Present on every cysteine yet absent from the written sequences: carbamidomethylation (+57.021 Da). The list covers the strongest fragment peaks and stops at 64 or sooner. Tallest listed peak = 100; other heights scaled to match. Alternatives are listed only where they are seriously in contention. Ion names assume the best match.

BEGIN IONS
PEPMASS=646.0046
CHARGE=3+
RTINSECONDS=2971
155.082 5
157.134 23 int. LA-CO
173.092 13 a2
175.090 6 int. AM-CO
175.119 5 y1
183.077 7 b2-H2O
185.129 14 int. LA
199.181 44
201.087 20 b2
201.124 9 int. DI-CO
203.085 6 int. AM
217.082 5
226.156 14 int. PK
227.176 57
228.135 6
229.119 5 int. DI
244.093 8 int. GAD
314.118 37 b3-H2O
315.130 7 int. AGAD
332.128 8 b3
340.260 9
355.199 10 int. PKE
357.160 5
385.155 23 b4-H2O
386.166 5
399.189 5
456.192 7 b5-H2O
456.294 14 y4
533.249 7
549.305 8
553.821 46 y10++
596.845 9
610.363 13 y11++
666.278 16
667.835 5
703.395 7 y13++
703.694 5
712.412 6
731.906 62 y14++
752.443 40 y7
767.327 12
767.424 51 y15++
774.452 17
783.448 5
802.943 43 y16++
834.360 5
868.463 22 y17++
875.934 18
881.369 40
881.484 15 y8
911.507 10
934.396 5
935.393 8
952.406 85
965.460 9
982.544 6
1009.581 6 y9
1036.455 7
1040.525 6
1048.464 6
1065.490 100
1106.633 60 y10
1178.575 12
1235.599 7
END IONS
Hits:
#1 EAMAAGADIPKEPAQPLAR - 99%
Mass error: +1.8 ppm | Bond coverage: 12 of 18 | Protein match: Sodium-coupled neutral amino acid transporter 10 isoform X1 (Slc38a10, A0A9J7GF14) | Organism: Cricetulus griseus | Observed mass: 1934.992 Da | Order taken from the database: E1-A2, A7-D8, P13-Q15, P16-A18
Probable second peptide in the scan: ILIANTGMDTDK, charge 2, m/z 646.34; its peaks: b2 227.18, b3 340.26, y6 666.28, y7 767.33, y8 881.37, y9 952.41, y10 1065.49, y11 1178.58

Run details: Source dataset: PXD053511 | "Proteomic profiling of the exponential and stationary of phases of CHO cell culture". The sample was taken from Cricetulus griseus. Sample conditions: strain: CHO-K1GS (non-antibody producing); material: cell pellet; medium: CD FortiCHO with 4 mM L-glutamine; treatment: cycloheximide before harvest; dose: 100 µg/ml for 5 min; time: 96 h (exponential phase). The protease here was trypsin. Measured on Orbitrap Eclipse (HCD).